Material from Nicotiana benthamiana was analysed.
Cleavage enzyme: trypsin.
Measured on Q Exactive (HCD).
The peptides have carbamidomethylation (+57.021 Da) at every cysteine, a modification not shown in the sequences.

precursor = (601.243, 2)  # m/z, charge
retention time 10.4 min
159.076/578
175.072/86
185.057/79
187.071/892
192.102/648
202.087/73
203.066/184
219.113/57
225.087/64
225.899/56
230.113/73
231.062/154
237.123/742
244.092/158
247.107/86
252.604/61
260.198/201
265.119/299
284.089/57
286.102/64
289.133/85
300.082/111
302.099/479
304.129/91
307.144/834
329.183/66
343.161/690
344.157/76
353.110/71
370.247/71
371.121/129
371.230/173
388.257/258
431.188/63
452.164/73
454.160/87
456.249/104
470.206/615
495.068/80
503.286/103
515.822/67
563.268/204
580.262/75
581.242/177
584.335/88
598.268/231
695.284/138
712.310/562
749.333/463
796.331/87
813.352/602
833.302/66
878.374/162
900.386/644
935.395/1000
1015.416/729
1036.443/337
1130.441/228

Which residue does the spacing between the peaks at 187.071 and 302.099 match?
A residue mass of 115.027, that of aspartate (D), matches the observed gap of 115.028.

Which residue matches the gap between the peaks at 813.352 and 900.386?
Peak-to-peak difference 87.034; matches serine (S), residue mass 87.032.

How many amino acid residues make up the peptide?
Residues: 10.

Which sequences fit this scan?
#1 ADDSTNQYCK - very high, 99%

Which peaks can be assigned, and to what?
159.076 [a2]; 175.072 [internal DS-CO]; 185.057 [internal DS-H2O]; 187.071 [b2]; 203.066 [internal DS]; 231.062 [internal DD]; 284.089 [b3-H2O]; 289.133 [y2-H2O]; 302.099 [b3]; 307.144 [y2]; 344.157 [internal TNQ]; 371.121 [b4-H2O]; 431.188 [internal STNQ]; 470.206 [y3]; 581.242 [y4-NH3]; 598.268 [y4]; 695.284 [y5-NH3]; 712.310 [y5]; 796.331 [y6-NH3]; 813.352 [y6]; 900.386 [y7]; 1015.416 [y8]; 1130.441 [y9]
Looks chimeric with: YTGEGESEEAK [z=2] - 265.119 [b2]; 563.268 [y5]; 749.333 [y7]; 878.374 [y8]; 935.395 [y9]; 1036.443 [y10]